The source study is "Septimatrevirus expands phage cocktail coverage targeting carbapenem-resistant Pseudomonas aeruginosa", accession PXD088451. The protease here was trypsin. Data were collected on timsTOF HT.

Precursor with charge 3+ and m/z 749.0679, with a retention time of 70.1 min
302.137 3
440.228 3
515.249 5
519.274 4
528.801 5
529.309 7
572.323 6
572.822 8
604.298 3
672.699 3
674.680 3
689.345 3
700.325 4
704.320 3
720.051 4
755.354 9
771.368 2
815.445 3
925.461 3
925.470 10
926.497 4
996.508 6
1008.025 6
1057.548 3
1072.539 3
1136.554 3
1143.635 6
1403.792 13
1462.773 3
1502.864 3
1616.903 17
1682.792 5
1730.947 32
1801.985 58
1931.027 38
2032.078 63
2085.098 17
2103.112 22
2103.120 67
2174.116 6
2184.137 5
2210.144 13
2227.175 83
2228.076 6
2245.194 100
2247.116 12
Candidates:
1) AAATEANNVFLSPAK[Carbamidomethyl]LAEATAK (prob. 65%)
2) something else (prob. 35%)
Precursor neutral mass: 2244.182 Da
Labelled peaks: {"p": 2245.194, "y19": 2032.078, "y17": 1801.985, "y18": 1931.027, "y16": 1730.947, "y20": 2103.112, "y20-18": 2085.098, "y15": 1616.903, "y13": 1403.792, "y11^2 isotope": 572.822, "y11^2": 572.323, "y19-17^2": 1008.025, "y11": 1143.635, "b6": 515.249, "y5": 519.274, "y14": 1502.864, "int ATE": 302.137}